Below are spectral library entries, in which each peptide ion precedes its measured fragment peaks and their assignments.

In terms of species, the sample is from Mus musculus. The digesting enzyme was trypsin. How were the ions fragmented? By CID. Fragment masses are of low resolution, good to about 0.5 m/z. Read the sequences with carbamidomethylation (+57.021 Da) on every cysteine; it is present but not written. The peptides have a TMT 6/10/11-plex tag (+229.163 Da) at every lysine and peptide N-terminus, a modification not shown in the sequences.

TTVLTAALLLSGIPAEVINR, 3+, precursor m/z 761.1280
[289.15:11];
[402.19:20] y3;
[444.28:18];
[500.96:81] b8^2;
[557.35:169] b9^2;
[613.90:332] b10^2;
[643.15:14];
[648.24:18];
[657.40:311] b11^2;
[658.50:10];
[676.91:348] b12-H2O^2;
[685.91:78] b12^2;
[727.33:11];
[728.47:14];
[733.49:19];
[739.30:14];
[740.23:28];
[741.45:14];
[742.50:999] b13^2;
[744.04:51];
[747.44:11];
[755.00:16];
[798.29:557] y7;
[799.44:105] y7+i;
[887.24:10];
[891.05:22] b16^2;
[911.35:80] y8;
[912.43:15] y8+i;
[940.60:51] b17^2;
[968.44:168] y9;
[969.53:36] y9+i;
[997.16:45] b18^2;
[1000.26:10];
[1055.44:50] y10;
[1056.36:14] y10+i;
[1168.47:10];
[1483.73:12]
P(correct): 99%